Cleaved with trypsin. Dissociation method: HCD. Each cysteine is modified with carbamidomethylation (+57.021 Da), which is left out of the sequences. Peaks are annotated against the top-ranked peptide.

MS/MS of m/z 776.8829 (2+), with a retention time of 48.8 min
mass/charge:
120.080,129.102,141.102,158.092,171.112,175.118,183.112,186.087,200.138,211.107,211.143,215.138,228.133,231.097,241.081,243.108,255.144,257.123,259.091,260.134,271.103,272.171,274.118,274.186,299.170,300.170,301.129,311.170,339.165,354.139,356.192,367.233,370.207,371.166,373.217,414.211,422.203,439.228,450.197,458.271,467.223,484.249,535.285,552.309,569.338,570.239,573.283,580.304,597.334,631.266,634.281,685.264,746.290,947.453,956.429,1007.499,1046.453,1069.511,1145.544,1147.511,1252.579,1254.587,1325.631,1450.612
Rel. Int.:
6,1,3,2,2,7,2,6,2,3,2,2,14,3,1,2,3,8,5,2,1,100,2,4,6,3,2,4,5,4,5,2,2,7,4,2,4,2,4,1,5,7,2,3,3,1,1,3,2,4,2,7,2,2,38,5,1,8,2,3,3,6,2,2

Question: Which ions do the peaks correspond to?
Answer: 158.092 y1-NH3+, 175.118 y1+, 186.087 NA internal, 200.138 a2+, 211.107 b2-NH3+, 211.143 IP internal, 228.133 b2+, 243.108 NAG internal, 255.144 y2-NH3+, 257.123 AGQ internal, 272.171 y2+, 299.170 b3+, 339.165 b4-NH3+, 356.192 b4+, 370.207 AGQI internal, 371.166 NAGQ internal, 467.223 b5-NH3+, 484.249 b5+, 569.338 a6+, 570.239 PLDED internal, 580.304 b6-NH3+, 597.334 b6+, 631.266 y5+, 685.264 PLDEDD internal, 746.290 y6+, 956.429 y8+, 1069.511 y9+, 1254.587 y11+, 1325.631 y12+

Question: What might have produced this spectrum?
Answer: LNAGQIPLDEDDPR - 0.99

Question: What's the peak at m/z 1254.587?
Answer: m/z: 1254.587 | Ion: y11+ | Description: the last 11 residues (GQIPLDEDDPR), charge 1+

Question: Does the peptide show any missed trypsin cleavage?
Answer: Count: 0.

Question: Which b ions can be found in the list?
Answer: b2, b3, b4, b5 and b6.

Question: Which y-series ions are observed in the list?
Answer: y1, y2, y5, y6, y8, y9, y11 and y12.